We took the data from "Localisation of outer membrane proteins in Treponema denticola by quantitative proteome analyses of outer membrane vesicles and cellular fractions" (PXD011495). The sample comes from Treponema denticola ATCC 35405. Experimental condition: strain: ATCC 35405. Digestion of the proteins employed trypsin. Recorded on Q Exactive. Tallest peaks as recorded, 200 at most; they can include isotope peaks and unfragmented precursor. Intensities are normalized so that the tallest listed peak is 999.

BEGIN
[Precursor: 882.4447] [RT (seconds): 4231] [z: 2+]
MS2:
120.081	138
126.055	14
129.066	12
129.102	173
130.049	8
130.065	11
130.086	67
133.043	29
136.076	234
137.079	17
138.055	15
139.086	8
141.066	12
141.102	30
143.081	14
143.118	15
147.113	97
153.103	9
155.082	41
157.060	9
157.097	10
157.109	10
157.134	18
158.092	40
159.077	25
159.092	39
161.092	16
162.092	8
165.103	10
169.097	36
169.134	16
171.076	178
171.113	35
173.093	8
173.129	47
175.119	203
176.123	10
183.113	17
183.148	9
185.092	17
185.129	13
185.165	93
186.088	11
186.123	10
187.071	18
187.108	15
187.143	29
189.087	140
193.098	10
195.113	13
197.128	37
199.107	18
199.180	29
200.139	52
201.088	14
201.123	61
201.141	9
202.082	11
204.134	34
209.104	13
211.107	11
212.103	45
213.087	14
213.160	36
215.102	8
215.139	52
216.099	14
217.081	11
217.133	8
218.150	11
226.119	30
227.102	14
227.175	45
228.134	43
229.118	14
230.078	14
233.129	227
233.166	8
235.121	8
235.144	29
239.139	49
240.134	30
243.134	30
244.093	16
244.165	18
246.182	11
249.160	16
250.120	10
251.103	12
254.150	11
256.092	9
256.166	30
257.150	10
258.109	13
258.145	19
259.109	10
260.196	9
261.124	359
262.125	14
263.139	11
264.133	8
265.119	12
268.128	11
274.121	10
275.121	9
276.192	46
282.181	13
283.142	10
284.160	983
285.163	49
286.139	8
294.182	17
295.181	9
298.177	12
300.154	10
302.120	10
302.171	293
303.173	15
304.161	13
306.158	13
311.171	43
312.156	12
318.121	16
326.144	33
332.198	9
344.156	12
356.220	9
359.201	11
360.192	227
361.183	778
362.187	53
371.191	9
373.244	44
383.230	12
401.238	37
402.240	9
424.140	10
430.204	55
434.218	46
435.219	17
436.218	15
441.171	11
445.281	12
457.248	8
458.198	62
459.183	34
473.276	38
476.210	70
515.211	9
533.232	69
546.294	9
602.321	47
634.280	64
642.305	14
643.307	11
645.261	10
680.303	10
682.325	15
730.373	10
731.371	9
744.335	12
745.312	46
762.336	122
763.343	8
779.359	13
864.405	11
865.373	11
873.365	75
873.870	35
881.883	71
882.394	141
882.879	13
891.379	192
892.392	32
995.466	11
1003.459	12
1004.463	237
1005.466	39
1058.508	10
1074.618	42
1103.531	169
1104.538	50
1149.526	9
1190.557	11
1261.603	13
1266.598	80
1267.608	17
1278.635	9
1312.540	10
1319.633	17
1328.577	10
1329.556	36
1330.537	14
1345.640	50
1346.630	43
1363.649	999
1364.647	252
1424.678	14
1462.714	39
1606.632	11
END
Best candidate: STLVPYVIEQTGN[+0.9840]GER
Reliability: high, 99%
Chemical formula: C76H122N20O28
Mass error: +0.6 ppm
Explained intensity: 71%
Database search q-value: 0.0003
Source protein: ATP-dependent Clp protease proteolytic subunit 1 (clpP1, Q73M38)
Neutral mass: 1762.875 Da
Fragment assignments: y1+ = 175.119, y2+ = 304.161, y3+ = 361.183, y4+ = 476.210, y5+ = 533.232, y6+ = 634.280, y7+ = 762.336, y8+ = 891.379, y9+ = 1004.463, y10+ = 1103.531, y11+ = 1266.598, y12+ = 1363.649, y12++ = 682.325, y13+ = 1462.714, b2+ = 189.087, b3+ = 302.171, b4+ = 401.238, y1-H2O+ = 157.109, y1-NH3+ = 158.092, y3-NH3+ = 344.156, y4-H2O+ = 458.198, y4-NH3+ = 459.183, y7-NH3+ = 745.312, y8-H2O+ = 873.365, y12-H2O+ = 1345.640, b2-H2O+ = 171.076, b3-H2O+ = 284.160, b4-H2O+ = 383.230, a2+ = 161.092, a4+ = 373.244, internal TG-H2O = 141.066, internal TG = 159.077, internal VP-CO = 169.134, internal LV-CO = 185.165, internal GE = 187.071, internal TL-CO = 187.143, internal VP = 197.128, internal LV = 213.160, internal TL = 215.139, internal GN[+0.9840]G = 230.078, internal PY-CO = 233.129, internal YV-CO = 235.144, internal IE = 243.134, internal EQ = 258.109, internal PY = 261.124, internal YV = 263.139, internal VPY = 360.192, internal IEQ = 371.191, internal LVPY = 473.276, internal PYVIE = 602.321, internal PYVIEQ = 730.373, Imm-Y = 136.076, Imm-Y isotope = 137.079, y1+ isotope = 176.123, internal PY isotope = 262.125, b3-H2O+ isotope = 285.163, b3+ isotope = 303.173, y3+ isotope = 362.187, b4+ isotope = 402.240, internal PYVIEQ isotope = 731.371, y7+ isotope = 763.343, y9+ isotope = 1005.466, y10+ isotope = 1104.538, y11+ isotope = 1267.608, y12+ isotope = 1364.647